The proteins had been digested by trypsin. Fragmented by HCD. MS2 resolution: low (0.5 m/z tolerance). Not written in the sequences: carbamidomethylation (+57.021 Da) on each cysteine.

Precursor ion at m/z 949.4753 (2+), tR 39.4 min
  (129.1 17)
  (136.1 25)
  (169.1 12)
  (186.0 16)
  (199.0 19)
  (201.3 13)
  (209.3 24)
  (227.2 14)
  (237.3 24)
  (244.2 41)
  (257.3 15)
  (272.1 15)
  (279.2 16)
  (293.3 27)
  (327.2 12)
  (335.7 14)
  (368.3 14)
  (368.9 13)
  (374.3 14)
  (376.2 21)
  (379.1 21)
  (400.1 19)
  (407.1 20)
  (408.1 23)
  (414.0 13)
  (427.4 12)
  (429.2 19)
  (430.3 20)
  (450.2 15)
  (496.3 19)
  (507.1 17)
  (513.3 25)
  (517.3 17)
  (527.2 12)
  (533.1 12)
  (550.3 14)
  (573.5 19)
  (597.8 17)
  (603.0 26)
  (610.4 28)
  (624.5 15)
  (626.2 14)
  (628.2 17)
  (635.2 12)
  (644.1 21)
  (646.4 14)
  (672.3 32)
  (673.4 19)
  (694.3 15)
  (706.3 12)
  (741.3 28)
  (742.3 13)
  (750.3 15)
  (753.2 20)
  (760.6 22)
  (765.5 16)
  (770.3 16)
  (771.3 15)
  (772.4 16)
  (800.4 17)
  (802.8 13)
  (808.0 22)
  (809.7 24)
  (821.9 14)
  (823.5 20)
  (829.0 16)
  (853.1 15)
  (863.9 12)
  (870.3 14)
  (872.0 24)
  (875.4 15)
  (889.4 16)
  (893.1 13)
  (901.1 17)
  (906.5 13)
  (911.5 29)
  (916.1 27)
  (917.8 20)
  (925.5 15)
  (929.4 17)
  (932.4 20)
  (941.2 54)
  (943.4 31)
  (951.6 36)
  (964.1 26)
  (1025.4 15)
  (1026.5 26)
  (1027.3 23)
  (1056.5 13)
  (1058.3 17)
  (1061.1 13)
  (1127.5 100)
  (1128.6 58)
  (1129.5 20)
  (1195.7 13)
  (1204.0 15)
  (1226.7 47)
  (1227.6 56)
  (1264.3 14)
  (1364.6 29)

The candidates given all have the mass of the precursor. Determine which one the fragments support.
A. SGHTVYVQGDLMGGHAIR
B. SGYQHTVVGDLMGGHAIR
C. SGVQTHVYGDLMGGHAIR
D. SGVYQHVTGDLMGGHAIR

The answer is D. b and y ions matched: 9 for A, 10 for B, 10 for C and 15 for D.

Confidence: very strong
Fragment matches: immonium Y = 136.1 | b3 = 244.2 | a4 = 379.1 | b4 = 407.1 | y4 = 496.3 | b5-18 = 517.3 | y6 = 610.4 | b6 = 672.3 | y7 = 741.3 | y7 13C = 742.3 | b7-18 = 753.2 | b9-18 = 911.5 | b9 = 929.4 | y10 or b10-18 = 1026.5 | y11 = 1127.5 | y11 13C = 1128.6 | y12 = 1226.7